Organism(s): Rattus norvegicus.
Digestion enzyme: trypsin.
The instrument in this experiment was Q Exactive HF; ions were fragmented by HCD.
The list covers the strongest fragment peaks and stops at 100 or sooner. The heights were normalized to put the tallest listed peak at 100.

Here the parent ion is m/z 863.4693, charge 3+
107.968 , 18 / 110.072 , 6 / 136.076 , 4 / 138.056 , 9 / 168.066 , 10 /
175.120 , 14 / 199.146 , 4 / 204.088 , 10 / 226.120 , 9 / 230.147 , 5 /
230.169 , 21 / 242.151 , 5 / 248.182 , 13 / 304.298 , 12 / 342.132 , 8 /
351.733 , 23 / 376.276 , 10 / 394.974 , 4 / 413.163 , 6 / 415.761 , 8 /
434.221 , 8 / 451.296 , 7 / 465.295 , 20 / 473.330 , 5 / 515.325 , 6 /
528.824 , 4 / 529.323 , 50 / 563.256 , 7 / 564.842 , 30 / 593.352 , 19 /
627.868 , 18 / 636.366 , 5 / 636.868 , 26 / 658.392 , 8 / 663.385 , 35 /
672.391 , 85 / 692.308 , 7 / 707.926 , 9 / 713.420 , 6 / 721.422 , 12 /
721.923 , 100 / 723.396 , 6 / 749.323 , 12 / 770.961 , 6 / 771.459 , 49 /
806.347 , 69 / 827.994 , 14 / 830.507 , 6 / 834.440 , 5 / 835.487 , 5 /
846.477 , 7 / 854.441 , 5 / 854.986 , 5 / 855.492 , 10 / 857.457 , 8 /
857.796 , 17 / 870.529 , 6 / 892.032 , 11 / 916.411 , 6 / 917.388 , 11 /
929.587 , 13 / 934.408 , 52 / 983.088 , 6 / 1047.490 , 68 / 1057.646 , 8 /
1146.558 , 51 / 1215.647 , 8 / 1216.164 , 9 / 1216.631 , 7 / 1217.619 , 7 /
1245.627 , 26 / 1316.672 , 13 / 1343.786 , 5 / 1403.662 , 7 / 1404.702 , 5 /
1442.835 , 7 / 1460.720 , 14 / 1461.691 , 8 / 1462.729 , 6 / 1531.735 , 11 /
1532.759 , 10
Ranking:
  (tmt)-K(tmt)N(deam)GAVQAGSAVVLQGGEEMQR: 99%
Bond coverage: 17 of 20
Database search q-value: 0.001
Protein's organism: Rattus norvegicus
Precursor neutral mass: 2587.386 Da
Stretches of unproven order: K1-N2, G3-A4, M19-Q20
Peak assignments:
175.120: y1
199.146: int VV
230.169: tag ion
242.151: int LQ
351.733: b2(2+)
415.761: b4(2+)
434.221: y3
465.295: b5(2+)
529.323: b6(2+)
563.256: y4
564.842: b7(2+)
593.352: b8(2+)
627.868: b9-18(2+)
636.868: b9(2+)
663.385: b10-18(2+)
672.391: b10(2+)
692.308: y5
713.420: b11-17(2+)
721.923: b11(2+)
749.323: y6
771.459: b12(2+)
806.347: y7
827.994: b13(2+)
830.507: b4
857.457: prec-18(3+)
857.796: prec-17(3+)
892.032: b14(2+)
916.411: y8-18
917.388: y8-17
929.587: b5
934.408: y8
1047.490: y9
1057.646: b6
1146.558: y10
1245.627: y11
1316.672: y12
1343.786: b10
1442.835: b11
1460.720: y14
1531.735: y15